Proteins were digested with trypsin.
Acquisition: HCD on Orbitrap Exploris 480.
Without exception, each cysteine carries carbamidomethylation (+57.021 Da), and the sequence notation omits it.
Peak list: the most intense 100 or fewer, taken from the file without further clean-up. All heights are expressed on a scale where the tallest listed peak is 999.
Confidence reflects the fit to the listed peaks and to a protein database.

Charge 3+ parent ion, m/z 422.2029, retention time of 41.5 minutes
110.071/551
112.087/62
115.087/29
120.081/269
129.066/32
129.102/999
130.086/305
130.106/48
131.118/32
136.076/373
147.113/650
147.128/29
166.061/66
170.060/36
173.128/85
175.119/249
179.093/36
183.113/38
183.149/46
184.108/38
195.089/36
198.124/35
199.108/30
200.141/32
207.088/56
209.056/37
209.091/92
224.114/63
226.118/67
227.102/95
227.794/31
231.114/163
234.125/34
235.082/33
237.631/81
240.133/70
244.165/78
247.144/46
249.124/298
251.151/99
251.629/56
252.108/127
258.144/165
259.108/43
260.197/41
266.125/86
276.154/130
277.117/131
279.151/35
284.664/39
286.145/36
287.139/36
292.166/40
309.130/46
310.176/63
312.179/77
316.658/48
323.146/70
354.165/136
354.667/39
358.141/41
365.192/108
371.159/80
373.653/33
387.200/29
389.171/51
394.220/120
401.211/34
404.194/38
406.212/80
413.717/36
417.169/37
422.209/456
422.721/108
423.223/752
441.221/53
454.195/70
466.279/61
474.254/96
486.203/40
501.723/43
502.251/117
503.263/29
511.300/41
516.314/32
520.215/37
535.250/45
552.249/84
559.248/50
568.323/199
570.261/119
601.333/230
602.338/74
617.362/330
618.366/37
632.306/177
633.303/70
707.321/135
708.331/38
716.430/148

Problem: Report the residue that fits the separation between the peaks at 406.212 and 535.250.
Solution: Spacing 129.038 -> glutamate (E), residue mass 129.043.

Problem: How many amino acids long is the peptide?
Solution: Residue count: 10.

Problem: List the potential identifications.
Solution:
1. IHNHMPEMQK	99%

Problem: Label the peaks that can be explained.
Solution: 110.071 Imm-H | 129.102 y1-H2O+ | 130.086 y1-NH3+ | 130.106 y1-H2O+ isotope | 147.113 y1+ | 251.151 b2+ | 251.629 b4++ | 258.144 y2-NH3+ | 316.658 y5++ | 358.141 internal MPE | 365.192 b3+ | 406.212 y3+ | 474.254 a4+ | 486.203 internal PEMQ | 502.251 b4+ | 535.250 y4+ | 632.306 y5+

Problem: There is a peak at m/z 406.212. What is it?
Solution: At m/z 406.212: y3+, corresponding to the last 3 residues (MQK), charge 1+.

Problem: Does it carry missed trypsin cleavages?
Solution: No missed sites.

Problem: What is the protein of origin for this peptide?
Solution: Mitochondrial inner membrane protein OXA1L (Oxa1l, Q8BGA9), residues 164 to 173.

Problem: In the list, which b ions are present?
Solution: b2, b3 and b4.